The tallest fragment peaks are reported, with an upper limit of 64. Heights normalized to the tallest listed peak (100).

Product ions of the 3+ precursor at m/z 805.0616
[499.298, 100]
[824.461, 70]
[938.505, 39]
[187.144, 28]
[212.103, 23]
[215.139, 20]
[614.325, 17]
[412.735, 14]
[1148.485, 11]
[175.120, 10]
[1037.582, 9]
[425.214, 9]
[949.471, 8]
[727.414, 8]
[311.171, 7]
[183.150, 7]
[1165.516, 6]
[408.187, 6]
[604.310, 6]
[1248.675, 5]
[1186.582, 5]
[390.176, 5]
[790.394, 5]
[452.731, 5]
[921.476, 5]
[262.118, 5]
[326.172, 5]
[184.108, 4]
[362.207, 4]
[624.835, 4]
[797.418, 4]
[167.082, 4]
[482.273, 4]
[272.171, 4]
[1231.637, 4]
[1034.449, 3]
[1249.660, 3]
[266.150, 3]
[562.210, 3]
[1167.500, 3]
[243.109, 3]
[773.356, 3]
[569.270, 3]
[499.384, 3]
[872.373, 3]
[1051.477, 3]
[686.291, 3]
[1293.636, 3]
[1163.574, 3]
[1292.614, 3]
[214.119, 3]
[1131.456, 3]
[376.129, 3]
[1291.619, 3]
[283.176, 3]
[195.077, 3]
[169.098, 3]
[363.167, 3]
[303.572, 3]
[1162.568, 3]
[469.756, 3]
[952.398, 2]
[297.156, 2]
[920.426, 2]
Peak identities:
y(1) +R 175.120
y(4) +PNL 499.298
y(5) +D 614.325
y(6) +I 727.414
y(7) +P 824.461
y(7)²⁺ 412.735
y(8) +N 938.505
y(8)²⁺ 469.756
y(9) +V 1037.582
y(11) +PN 1248.675
y(11)²⁺ 624.835
b(2) +TL 215.139
b(3) +F 362.207
b(5) +NQ 604.310
b(6) +W 790.394
b(8) +M(ox)N 1051.477
b(9) +N 1165.516
y(4)-NH3 482.273
y(8)-NH3 921.476
y(11)-NH3 1231.637
b(6)-NH3 773.356
b(8)-NH3 1034.449
b(9)-NH3 1148.485
a(2) 187.144
NP-CO internal 184.108
NP internal 212.103
NV internal 214.119
NQ internal 243.109
FN internal 262.118
PNV internal 311.171
PID internal 326.172
M(ox)NN internal 376.129
FNQ internal 390.176
NPNV internal 425.214
WM(ox)NN internal 562.210
Ranking:
- TLFNQWM(ox)NNPNVNPIDPNLR: 99%
PTMs: oxidation on M7
Chemical formula: C106H161N31O32S
Monoisotopic mass: 2412.1645 Da
Mass error: -0.6 ppm
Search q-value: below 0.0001
Source protein: Aminopeptidase N (ANPEP, P79098)
Residues: 773-792

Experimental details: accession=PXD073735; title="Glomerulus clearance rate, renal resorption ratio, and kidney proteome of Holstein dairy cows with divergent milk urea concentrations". Sample organism: Bos taurus. Kidney cortex and medulla powder was lysed, separated by SDS-PAGE, and each lane cut into 10 slices for in-gel trypsin digestion. Peptides were run on EASY-nLC 1200 C18 nanoLC with a Q Exactive HF Orbitrap; slice data merged per animal. Recorded for this sample: strain: German Holstein; material: kidney cortex and medulla; medium: total mixed ration, 15% crude protein. Protease for the digest: trypsin. The spectra were recorded on Q Exactive HF.